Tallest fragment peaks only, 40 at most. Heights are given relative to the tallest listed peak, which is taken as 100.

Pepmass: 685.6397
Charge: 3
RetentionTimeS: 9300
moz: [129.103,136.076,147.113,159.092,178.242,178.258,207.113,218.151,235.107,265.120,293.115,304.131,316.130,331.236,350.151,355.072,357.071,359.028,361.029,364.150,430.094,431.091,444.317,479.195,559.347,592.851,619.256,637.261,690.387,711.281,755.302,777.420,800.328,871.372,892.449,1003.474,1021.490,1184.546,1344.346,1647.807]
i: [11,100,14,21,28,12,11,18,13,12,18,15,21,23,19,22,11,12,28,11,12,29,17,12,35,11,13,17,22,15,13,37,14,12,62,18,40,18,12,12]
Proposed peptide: ASYWEYAYEDSMDLLAK
P(correct): 99%
Mods: none; Error: -0.3 ppm; Intensity explained: 74%; Bond coverage: 12 of 16; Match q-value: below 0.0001; Taxon: Caenorhabditis elegans; Observed mass: 2053.897 Da; Stretches of unproven order: A1-E5
Ions assigned: 136.076 -> immonium Y; 892.449 -> y8; 1021.490 -> y9; 777.420 -> y7; 559.347 -> y5; 331.236 -> y3; 690.387 -> y6; 316.130 -> internal WE; 159.092 -> immonium W; 350.151 -> internal YW; 218.151 -> y2; 1184.546 -> y10; 1003.474 -> y9-H2O; 293.115 -> internal EY; 637.261 -> b5; 444.317 -> y4; 304.131 -> b3-H2O; 800.328 -> b6; 147.113 -> y1; 235.107 -> internal YA; 619.256 -> b5-H2O; 265.120 -> internal EY-CO; 871.372 -> b7; 479.195 -> internal YWE; 207.113 -> internal YA-CO; 129.103 -> y1-H2O; 364.150 -> internal EYA

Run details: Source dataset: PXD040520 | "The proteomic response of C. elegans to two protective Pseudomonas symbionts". Sample: Caenorhabditis elegans. Recorded for this sample: material: whole body; genotype: wild type; treatment: Pseudomonas lurida MYb11; time: 12 h post L4 (young adult); medium: peptone-free medium plates. The protein sample was treated with trypsin for digestion. The instrument was Orbitrap Fusion Lumos, and the fragmentation method was HCD.